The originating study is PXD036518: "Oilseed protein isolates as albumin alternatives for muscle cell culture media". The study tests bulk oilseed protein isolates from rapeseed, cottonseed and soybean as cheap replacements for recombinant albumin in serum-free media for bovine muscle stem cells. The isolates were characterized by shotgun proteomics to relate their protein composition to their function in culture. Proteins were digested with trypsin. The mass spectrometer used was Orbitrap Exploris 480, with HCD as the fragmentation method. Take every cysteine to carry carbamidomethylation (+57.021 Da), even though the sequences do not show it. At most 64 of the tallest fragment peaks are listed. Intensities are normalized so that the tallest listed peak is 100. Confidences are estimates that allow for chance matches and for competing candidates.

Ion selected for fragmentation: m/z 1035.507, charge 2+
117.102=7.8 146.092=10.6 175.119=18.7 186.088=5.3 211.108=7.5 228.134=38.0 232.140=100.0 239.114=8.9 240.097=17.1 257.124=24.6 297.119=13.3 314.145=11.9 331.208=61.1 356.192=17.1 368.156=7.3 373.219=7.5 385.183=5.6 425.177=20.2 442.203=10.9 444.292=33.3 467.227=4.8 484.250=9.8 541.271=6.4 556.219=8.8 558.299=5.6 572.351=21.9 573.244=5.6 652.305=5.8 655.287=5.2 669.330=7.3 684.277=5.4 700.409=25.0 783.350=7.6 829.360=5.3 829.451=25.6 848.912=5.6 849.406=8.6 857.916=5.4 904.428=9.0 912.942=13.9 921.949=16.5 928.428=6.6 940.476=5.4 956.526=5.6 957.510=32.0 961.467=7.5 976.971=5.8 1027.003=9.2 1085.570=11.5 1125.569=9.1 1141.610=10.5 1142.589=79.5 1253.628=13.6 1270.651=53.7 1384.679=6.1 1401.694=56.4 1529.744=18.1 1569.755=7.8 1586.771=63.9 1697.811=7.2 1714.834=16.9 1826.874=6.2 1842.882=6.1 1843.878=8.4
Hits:
1) VQQQGQMQGQQQ(deam)QQIVGR [95%]
Calculated monoisotopic mass: 2069.0072 Da
Share of listed intensity explained: 82%
Backbone bonds with an ion: 16 of 17
Source protein: BnaC01g19310D protein (BnaC01g19310D, A0A078GVU3)
Organism: Brassica napus
Stretches of unproven order: V1-Q2
Marked peaks: 175.119 is y1, 186.088 is internal QG, 211.108 is b2-NH3, 228.134 is b2, 232.140 is y2, 257.124 is internal QQ, 314.145 is internal QQG, 331.208 is y3, 356.192 is b3, 385.183 is internal QQQ, 442.203 is internal QQQG, 444.292 is y4, 467.227 is b4-NH3, 484.250 is b4, 541.271 is b5, 572.351 is y5, 652.305 is b6-NH3, 669.330 is b6, 700.409 is y6, 783.350 is b7-NH3, 829.451 is y7, 849.406 is y15-NH3^2+, 857.916 is y15^2+, 921.949 is y16^2+, 928.428 is b8, 940.476 is y8-NH3, 957.510 is y8, 1027.003 is parent-NH3^2+, 1085.570 is y9, 1125.569 is y10-NH3, 1142.589 is y10, 1253.628 is y11-NH3, 1270.651 is y11, 1401.694 is y12, 1529.744 is y13, 1569.755 is y14-NH3, 1586.771 is y14, 1697.811 is y15-NH3, 1714.834 is y15, 1842.882 is y16, 1843.878 is y16 iso1